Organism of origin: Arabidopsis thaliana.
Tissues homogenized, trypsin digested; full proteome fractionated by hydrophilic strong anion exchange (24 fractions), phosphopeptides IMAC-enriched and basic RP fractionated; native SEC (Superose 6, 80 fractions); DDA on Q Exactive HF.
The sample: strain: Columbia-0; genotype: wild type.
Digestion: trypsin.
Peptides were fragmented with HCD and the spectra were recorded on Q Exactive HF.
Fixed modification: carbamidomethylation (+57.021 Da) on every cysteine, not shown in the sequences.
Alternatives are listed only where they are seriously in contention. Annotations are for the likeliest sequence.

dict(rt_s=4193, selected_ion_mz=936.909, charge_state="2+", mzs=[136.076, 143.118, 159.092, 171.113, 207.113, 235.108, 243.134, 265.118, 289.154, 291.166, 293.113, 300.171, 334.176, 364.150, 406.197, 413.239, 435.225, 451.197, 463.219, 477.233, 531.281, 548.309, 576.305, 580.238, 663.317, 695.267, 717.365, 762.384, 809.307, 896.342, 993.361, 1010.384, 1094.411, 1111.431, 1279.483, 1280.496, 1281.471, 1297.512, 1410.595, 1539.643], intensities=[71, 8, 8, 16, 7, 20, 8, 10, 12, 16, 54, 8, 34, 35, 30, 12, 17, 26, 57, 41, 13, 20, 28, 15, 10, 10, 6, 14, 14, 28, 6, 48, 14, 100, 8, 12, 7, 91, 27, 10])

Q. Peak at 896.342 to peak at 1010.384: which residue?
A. The interval measures 114.042 and matches asparagine (N), residue mass 114.043.

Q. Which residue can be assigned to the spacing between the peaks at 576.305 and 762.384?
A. It works out to 186.079, which fits tryptophan (W) (residue mass 186.079).

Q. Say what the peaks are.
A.
y3: 291.166
y4: 451.197
y5: 580.238
y6: 695.267
y7: 809.307
y8: 896.342
y9: 1010.384
y10: 1111.431
y11: 1297.512
y12: 1410.595
y13: 1539.643
b2: 171.113
b3: 334.176
b4: 463.219
b5: 576.305
b6: 762.384
y9-17: 993.361
y10-17: 1094.411
y11-17: 1280.496
a2: 143.118
a4: 435.225
a5: 548.309
internal AY-28: 207.113
internal AY: 235.108
internal EL: 243.134
internal YE-28: 265.118
internal YE: 293.113
internal LW: 300.171
internal AYE: 364.150
internal YEL: 406.197
internal AYEL: 477.233
immonium Y: 136.076
immonium W: 159.092

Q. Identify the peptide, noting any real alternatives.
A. VAYELWTNSNDECGSK [0.99]

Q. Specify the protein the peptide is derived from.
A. Vacuolar-sorting receptor 2 (VSR2, O22925), residues 190 to 205 (shared; other genes: 3).

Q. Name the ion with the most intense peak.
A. The ion y10 gives the peak at m/z 1111.431; it corresponds to the last 10 residues (TNSNDECGSK), charge 1+.